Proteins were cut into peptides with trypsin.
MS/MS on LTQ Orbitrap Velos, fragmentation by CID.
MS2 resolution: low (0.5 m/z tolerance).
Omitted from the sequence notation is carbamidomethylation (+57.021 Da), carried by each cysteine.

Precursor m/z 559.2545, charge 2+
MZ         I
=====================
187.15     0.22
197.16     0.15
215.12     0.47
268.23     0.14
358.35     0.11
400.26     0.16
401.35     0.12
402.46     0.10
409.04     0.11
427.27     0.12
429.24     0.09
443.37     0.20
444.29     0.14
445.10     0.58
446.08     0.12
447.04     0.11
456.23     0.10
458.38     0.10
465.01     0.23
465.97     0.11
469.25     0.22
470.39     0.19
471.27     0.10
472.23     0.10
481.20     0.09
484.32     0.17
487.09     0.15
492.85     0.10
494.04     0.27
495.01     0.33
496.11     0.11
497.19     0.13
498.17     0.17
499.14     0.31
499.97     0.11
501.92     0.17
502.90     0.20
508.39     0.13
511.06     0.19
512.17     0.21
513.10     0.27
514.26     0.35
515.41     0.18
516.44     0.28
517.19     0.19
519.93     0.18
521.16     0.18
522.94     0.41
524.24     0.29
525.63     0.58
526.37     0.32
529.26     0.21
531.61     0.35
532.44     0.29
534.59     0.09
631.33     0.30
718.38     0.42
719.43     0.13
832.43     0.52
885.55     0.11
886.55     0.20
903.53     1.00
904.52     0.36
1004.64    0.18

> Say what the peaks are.
a2+ = 187.15, b2-H2O+ = 197.16, b2+ = 215.12, b3-H2O+ = 268.23, b4+ = 400.26, b5-H2O+ = 469.25, y9++ = 502.90, y4+ = 516.44, y5+ = 631.33, y6+ = 718.38, y6+ isotope = 719.43, y7+ = 832.43, y8+ = 903.53, y8+ isotope = 904.52, y9+ = 1004.64

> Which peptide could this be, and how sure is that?
ITANSDDSER(+10) - 0.99

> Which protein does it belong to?
ADP-ribosylation factor GTPase-activating protein effector protein 1 (AGE1, Q04412), residues 266 to 275.

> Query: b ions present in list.
b2 and b4.